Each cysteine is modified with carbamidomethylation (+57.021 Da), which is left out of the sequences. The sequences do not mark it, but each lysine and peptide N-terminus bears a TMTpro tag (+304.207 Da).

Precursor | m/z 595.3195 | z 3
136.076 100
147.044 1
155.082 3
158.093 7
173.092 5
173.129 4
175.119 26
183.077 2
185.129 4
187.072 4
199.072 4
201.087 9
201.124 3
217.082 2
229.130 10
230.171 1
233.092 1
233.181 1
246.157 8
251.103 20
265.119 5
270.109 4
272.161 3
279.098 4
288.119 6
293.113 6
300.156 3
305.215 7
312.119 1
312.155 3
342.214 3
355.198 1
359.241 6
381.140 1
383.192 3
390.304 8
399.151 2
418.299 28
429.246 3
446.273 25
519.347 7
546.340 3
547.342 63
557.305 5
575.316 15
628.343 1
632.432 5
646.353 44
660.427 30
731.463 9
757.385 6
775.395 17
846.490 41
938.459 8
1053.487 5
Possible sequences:
#1 LELADYEAESLAR: 99%
PTMs: only the fixed ones | Matched intensity: 96% | Cleavages seen: 12 of 12 | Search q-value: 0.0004 | Taxon: Rattus norvegicus
Ions assigned: 136.076 imm. Y | 158.093 y1-NH3+ | 173.092 EA-CO internal | 173.129 SL-CO internal | 175.119 y1+ | 183.077 EA-H2O internal | 185.129 LA internal | 187.072 AD internal | 199.072 ES-H2O internal | 201.087 EA internal | 201.124 SL internal | 217.082 ES internal | 229.130 y2-NH3+ | 246.157 y2+ | 251.103 DY-CO internal | 265.119 YE-CO internal | 270.109 AES-H2O internal | 272.161 SLA internal | 279.098 DY internal | 288.119 AES internal | 293.113 YE internal | 300.156 LAD internal | 305.215 intact tag | 342.214 y3-NH3+ | 359.241 y3+ | 390.304 a1+ | 418.299 b1+ | 429.246 y4-NH3+ | 446.273 y4+ | 519.347 a2+ | 547.342 b2+ | 557.305 y5-H2O+ | 575.316 y5+ | 628.343 y6-H2O+ | 632.432 a3+ | 646.353 y6+ | 660.427 b3+ | 731.463 b4+ | 757.385 y7-H2O+ | 775.395 y7+ | 846.490 b5+ | 938.459 y8+ | 1053.487 y9+

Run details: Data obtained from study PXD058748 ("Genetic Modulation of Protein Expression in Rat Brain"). This one is from Rattus norvegicus. Protein cleavage by trypsin. MS/MS on Orbitrap Fusion, fragmentation by HCD.